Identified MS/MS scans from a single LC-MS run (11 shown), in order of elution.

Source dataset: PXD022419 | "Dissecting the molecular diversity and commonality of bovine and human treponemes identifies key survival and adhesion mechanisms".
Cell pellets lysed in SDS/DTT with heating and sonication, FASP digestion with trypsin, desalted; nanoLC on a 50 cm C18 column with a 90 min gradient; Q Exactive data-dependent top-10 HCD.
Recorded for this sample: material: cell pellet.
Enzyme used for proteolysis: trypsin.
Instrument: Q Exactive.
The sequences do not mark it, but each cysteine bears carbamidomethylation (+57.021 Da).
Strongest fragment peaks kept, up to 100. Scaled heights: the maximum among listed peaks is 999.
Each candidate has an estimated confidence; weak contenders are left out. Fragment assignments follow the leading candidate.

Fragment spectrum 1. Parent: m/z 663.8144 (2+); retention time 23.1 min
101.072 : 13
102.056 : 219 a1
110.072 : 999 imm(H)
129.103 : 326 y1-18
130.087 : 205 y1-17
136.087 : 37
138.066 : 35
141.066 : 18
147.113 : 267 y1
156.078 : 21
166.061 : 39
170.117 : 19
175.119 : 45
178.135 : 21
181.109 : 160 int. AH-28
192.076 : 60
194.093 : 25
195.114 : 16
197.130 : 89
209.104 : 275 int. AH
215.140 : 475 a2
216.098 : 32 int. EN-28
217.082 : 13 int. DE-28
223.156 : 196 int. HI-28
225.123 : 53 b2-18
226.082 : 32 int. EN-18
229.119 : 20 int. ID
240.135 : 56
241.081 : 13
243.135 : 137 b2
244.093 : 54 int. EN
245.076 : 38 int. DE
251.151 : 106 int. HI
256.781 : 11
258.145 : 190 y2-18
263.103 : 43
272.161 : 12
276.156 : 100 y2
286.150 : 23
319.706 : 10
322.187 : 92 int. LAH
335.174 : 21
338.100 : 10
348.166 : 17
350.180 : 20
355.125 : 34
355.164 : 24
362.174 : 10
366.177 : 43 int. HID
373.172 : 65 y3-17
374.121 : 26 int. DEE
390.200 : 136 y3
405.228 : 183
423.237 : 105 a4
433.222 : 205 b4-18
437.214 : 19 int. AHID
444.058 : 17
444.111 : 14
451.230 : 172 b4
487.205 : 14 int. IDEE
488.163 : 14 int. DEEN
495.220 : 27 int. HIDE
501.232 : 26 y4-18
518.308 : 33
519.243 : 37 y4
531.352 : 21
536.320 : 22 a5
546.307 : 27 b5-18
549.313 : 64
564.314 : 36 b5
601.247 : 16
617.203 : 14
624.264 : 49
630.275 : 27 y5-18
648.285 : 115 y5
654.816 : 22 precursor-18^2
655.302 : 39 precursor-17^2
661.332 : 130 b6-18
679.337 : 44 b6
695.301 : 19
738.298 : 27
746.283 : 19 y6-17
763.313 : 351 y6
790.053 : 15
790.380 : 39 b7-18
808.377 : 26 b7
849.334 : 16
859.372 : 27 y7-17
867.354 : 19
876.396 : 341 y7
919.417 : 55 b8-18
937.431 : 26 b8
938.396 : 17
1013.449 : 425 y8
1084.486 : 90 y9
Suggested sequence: ELAHIDEENEK
Certainty: 99%
Mass error: +3.3 ppm

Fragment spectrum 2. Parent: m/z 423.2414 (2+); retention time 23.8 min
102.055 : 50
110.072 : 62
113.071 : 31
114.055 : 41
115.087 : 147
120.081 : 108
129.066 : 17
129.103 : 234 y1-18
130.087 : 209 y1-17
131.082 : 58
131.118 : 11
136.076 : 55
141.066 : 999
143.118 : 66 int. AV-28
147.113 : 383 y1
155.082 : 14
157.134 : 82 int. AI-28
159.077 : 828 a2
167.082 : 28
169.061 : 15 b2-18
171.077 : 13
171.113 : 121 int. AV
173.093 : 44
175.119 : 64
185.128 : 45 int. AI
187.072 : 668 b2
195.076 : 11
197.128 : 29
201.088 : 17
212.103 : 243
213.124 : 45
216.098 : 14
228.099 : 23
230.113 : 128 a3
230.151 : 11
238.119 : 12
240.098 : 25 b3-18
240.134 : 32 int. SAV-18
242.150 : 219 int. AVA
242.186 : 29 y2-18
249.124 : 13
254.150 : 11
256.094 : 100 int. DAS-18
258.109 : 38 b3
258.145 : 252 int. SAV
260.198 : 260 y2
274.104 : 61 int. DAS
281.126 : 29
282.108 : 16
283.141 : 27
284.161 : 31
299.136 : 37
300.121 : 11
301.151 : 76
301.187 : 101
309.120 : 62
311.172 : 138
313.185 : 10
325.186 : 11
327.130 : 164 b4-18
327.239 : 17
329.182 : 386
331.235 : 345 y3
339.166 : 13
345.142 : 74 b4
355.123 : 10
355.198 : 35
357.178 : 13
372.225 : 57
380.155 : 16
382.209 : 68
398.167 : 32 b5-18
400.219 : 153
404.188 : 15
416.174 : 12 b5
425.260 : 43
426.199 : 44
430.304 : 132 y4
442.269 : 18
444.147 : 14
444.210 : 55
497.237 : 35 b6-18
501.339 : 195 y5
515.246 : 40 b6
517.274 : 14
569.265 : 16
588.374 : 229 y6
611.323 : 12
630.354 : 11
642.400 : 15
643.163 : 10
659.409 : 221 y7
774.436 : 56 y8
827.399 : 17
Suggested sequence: ADASAVAIK
Certainty: 99%
Mass error: +3.3 ppm
Apparently also in the isolation window: TNIINDR (2+, m/z 423.23): y1 175.119, b2 216.098, b3 329.182, y3 404.188, b4 442.269, y4 517.274, y5 630.354

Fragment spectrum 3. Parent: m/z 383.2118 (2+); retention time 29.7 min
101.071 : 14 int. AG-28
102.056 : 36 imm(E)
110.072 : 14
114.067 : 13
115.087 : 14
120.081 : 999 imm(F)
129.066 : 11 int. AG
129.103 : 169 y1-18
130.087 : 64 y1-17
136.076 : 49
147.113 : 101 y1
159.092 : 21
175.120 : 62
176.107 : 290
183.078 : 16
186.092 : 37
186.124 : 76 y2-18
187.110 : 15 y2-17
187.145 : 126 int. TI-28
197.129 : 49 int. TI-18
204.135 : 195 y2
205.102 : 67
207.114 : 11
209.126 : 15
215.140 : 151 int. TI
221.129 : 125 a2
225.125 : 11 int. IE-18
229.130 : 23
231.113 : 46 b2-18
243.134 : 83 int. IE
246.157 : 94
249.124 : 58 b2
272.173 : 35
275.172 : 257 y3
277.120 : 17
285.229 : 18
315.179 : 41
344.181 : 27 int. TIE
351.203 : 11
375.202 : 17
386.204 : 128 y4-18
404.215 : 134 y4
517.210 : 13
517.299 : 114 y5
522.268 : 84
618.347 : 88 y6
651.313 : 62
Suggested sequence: FTIEAGK
Certainty: 98%
Mass error: +2.9 ppm

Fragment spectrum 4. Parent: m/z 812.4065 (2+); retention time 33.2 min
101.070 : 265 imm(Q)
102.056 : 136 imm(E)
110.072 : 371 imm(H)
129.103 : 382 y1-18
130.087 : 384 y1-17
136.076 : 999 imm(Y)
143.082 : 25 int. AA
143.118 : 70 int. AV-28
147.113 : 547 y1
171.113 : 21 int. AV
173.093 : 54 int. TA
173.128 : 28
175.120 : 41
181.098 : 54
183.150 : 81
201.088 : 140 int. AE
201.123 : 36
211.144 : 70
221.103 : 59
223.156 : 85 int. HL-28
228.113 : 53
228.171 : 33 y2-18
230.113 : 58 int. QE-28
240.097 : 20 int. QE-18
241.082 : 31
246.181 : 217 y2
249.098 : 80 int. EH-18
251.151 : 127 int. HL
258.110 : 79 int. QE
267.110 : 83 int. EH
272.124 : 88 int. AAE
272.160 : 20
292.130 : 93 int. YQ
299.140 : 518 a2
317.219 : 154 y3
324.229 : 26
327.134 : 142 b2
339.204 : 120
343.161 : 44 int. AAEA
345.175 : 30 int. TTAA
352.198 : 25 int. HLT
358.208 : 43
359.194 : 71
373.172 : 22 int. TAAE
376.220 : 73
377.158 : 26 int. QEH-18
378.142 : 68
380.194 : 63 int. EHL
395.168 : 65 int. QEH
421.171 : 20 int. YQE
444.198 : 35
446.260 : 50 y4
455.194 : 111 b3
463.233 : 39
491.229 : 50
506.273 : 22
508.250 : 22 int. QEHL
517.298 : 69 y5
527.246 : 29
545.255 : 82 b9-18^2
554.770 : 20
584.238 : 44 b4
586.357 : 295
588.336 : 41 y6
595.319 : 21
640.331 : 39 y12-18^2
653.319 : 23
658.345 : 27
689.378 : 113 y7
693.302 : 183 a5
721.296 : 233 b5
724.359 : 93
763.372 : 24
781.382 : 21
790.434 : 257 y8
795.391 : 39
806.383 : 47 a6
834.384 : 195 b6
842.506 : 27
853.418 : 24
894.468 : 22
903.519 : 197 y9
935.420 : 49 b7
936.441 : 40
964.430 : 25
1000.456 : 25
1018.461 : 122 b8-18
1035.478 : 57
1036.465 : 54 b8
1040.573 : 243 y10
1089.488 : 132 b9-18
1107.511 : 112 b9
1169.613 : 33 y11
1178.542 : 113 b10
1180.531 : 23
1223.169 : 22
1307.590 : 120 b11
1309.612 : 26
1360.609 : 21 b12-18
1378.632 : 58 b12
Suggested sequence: YYQEHLTTAAEAVK
Certainty: 99%
Mass error: +2.7 ppm

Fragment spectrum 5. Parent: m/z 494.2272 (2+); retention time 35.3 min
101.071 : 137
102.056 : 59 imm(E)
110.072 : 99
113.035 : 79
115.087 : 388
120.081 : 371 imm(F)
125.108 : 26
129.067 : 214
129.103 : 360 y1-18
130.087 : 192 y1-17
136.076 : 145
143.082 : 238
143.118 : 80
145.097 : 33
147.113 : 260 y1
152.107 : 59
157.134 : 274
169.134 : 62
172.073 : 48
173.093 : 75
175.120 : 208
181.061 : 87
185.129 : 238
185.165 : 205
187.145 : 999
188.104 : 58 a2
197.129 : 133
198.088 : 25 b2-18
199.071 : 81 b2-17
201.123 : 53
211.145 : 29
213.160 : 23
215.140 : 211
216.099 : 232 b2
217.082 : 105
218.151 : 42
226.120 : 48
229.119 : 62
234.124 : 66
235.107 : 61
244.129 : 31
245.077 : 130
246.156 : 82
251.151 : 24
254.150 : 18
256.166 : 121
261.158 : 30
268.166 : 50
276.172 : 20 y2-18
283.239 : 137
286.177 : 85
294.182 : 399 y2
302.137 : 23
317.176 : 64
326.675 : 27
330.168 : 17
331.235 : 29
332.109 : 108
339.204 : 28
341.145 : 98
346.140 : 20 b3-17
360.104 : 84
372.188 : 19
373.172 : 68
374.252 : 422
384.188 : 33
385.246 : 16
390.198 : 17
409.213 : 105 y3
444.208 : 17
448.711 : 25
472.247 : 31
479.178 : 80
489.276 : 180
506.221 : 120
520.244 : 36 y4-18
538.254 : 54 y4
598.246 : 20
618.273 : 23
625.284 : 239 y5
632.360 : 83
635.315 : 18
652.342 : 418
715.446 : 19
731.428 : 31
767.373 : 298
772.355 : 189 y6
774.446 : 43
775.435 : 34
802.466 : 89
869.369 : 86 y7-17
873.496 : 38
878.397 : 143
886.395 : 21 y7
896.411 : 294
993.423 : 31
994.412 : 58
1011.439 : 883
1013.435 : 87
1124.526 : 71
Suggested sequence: TNFSEDFK
Certainty: 99%
Mass error: +5.4 ppm
Apparently also in the isolation window: AALTIDEDYDKAR (3+, m/z 494.25): b2 143.082, y1 175.120, y2 246.156, b3 256.166, y3 374.252, y4 489.276, y5 652.342, y6 767.373, y7 896.411, y8 1011.439, y9 1124.526

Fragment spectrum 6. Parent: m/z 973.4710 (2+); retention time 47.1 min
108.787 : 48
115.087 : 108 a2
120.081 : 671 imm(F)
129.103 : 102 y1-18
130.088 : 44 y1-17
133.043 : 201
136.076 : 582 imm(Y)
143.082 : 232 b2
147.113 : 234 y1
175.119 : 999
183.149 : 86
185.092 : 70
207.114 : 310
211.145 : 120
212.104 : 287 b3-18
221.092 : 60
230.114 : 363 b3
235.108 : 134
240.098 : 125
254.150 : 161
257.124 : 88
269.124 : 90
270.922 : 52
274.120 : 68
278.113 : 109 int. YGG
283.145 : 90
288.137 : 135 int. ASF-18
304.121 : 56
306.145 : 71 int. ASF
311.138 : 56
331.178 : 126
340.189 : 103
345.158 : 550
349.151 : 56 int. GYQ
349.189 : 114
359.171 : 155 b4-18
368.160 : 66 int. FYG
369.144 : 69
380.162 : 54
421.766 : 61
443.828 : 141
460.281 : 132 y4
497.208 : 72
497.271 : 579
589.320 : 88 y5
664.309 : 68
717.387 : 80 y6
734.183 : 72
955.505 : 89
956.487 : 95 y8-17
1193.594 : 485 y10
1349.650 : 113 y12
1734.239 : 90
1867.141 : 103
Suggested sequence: AASFYGGVGYQQQEEALK
Certainty: 90%
Mass error: +2.9 ppm

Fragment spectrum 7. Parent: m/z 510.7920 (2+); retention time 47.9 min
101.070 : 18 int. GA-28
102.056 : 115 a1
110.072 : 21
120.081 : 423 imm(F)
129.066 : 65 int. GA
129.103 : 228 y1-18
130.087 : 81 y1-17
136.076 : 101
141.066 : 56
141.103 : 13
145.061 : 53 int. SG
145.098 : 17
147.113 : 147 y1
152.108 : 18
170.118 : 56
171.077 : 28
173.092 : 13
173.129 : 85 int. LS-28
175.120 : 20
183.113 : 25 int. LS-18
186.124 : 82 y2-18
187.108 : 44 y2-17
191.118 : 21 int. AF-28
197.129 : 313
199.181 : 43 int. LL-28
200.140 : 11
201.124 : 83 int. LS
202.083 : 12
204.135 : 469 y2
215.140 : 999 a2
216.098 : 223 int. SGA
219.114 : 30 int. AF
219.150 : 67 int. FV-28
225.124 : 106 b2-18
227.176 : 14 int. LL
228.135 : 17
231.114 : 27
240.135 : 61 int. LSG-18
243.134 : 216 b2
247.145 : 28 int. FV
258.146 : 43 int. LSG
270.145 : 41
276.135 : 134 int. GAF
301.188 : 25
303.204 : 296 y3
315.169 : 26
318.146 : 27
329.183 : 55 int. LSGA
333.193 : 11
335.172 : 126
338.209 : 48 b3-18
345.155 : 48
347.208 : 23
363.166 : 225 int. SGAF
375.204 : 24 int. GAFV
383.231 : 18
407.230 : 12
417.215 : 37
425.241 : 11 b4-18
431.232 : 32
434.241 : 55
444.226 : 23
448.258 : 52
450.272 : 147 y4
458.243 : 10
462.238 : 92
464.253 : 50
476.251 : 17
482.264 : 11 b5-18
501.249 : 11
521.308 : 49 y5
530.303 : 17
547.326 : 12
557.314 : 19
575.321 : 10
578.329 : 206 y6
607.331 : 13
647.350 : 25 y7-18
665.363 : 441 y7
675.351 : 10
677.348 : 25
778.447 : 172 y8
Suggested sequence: ELLSGAFVGK
Certainty: 99%
Mass error: +4.2 ppm

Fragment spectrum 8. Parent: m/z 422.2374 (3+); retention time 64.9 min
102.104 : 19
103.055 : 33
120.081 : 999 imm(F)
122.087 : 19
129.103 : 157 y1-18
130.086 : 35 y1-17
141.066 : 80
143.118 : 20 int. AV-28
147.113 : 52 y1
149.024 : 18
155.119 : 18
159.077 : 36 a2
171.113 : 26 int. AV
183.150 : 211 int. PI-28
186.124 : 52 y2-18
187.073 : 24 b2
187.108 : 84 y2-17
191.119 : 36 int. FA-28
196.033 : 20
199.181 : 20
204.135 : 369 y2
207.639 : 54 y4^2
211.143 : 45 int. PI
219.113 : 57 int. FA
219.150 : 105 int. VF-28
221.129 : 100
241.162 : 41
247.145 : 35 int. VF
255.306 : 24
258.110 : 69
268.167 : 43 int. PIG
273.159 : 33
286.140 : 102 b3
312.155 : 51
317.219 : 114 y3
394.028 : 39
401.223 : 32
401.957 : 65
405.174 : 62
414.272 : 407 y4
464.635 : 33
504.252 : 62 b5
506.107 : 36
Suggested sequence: ADVFAVTFPIGK
Certainty: 99%
Mass error: +3.2 ppm

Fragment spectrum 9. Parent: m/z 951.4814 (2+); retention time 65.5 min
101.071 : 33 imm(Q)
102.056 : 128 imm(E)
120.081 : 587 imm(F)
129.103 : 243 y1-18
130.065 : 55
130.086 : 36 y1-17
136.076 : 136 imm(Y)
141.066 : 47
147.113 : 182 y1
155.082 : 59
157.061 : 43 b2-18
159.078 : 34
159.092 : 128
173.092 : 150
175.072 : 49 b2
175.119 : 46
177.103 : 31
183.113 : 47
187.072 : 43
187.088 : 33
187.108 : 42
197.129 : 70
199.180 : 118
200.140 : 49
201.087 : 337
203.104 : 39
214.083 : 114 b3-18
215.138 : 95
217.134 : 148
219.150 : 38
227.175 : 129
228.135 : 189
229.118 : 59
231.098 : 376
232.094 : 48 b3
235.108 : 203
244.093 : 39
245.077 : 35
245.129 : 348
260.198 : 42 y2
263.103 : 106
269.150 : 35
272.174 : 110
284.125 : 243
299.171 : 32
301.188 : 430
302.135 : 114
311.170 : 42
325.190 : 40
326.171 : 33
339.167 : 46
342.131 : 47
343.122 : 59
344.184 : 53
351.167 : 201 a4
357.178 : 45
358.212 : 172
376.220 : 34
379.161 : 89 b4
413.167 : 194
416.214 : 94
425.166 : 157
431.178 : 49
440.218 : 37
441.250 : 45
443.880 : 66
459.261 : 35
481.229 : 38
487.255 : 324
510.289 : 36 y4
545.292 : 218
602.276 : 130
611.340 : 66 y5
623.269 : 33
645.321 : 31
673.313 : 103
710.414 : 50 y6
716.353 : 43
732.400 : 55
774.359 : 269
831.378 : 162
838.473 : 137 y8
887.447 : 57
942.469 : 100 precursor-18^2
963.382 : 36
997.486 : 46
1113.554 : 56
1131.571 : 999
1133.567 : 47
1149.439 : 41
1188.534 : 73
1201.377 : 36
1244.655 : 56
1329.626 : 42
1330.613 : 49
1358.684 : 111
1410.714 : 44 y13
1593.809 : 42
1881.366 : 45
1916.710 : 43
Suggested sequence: SSGFISDEQIGAVTSYLK
Certainty: 99%
Mass error: +3.4 ppm

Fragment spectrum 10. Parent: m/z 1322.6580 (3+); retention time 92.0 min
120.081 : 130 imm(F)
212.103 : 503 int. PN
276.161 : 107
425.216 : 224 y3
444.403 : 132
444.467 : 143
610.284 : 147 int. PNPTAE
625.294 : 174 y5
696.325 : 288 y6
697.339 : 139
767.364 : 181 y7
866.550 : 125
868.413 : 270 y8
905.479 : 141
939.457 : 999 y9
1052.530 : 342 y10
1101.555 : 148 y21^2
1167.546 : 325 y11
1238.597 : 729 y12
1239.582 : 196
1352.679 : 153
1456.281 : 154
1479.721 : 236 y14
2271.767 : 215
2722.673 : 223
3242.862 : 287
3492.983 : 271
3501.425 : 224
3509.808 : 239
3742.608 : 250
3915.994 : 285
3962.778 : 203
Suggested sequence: STEWGTNGVLIFSDSAVIPNPTAEQLADIATAAAESYR
Certainty: 90%
Mass error: +4.8 ppm

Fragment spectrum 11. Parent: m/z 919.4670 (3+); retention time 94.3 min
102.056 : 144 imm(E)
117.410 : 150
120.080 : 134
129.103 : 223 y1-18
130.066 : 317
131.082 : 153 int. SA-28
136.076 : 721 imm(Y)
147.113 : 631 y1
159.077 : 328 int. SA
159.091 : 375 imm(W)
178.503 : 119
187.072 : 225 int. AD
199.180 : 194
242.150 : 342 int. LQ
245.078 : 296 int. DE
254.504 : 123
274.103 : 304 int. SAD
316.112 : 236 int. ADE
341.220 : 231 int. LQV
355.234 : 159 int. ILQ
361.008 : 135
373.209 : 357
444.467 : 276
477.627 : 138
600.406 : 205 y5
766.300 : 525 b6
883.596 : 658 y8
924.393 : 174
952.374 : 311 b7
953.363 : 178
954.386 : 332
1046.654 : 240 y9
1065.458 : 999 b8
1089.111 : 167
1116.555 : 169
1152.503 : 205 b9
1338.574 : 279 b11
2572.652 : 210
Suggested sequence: DTDRDYWLSADEATAYGLILQVIK
Certainty: 90%
Mass error: +3.2 ppm